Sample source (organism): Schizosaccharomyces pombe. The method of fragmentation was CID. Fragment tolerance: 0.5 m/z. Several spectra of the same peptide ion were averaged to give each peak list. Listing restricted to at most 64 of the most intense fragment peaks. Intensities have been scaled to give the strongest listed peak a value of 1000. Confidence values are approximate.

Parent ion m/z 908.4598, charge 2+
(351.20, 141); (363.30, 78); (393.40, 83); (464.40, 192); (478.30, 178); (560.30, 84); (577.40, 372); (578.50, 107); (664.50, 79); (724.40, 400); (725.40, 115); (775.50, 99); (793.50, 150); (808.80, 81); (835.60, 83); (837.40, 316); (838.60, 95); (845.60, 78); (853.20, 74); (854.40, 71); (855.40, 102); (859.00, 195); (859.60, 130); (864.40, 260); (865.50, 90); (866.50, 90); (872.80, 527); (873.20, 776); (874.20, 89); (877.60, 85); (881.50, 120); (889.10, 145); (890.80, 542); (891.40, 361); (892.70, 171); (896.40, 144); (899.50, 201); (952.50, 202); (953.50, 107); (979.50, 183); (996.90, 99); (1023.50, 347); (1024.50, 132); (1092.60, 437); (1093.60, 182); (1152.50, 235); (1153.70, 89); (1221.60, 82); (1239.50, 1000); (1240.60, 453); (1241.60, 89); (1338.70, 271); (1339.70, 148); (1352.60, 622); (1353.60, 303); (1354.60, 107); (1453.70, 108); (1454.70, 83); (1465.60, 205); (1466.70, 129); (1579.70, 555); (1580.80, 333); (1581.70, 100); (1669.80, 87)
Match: VHNILSEADIFVDTDK - confident
Modified residues: none; Elemental formula: C80H126N20O28; Bond coverage: 13 of 15; Order taken from the database: F11-V12, T14-D15
Labelled peaks: 351.20 -> b3, 363.30 -> y3, 464.40 -> b4, 478.30 -> y4, 560.30 -> b5-17 or y5-17, 577.40 -> b5 or y5, 664.50 -> b6, 724.40 -> y6, 725.40 -> y6 iso1, 775.50 -> b7-18, 793.50 -> b7, 835.60 -> b15(2+), 837.40 -> y7, 838.60 -> y7 iso1, 859.00 -> y15(2+), 864.40 -> b8, 865.50 -> b8 iso1, 899.50 -> precursor-18(2+), 952.50 -> y8, 953.50 -> y8 iso1, 979.50 -> b9, 1023.50 -> y9, 1024.50 -> y9 iso1, 1092.60 -> b10, 1093.60 -> b10 iso1, 1152.50 -> y10, 1153.70 -> y10 iso1, 1221.60 -> b11-18 or y11-18, 1239.50 -> y11, 1240.60 -> y11 iso1, 1338.70 -> b12, 1339.70 -> b12 iso1, 1352.60 -> y12, 1353.60 -> y12 iso1, 1453.70 -> b13, 1454.70 -> b13 iso1, 1465.60 -> y13, 1466.70 -> y13 iso1, 1579.70 -> y14, 1580.80 -> y14 iso1, 1669.80 -> b15